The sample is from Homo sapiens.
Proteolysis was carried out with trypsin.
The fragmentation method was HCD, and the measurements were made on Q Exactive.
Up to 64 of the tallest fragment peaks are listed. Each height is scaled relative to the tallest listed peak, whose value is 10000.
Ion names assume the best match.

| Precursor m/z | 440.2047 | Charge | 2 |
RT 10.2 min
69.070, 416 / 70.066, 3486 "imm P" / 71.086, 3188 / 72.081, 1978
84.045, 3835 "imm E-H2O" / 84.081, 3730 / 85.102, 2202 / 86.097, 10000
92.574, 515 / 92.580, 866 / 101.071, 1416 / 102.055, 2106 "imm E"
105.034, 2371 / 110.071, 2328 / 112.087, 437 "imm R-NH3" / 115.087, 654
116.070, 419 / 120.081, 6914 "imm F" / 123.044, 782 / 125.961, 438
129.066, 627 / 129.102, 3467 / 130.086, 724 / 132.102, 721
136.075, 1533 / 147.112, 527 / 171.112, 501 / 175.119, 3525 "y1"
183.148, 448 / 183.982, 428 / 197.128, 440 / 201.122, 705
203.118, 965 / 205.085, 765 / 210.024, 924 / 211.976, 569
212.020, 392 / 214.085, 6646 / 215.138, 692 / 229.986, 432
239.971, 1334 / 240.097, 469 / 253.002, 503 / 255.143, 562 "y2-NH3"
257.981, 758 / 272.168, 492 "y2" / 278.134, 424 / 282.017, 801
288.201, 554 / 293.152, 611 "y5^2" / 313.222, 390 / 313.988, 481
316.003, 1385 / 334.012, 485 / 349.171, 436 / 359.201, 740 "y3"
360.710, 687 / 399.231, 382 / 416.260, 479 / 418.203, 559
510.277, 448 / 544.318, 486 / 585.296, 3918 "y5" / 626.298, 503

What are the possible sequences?
FM(+15.99)PESPR
Posterior probability: 0.98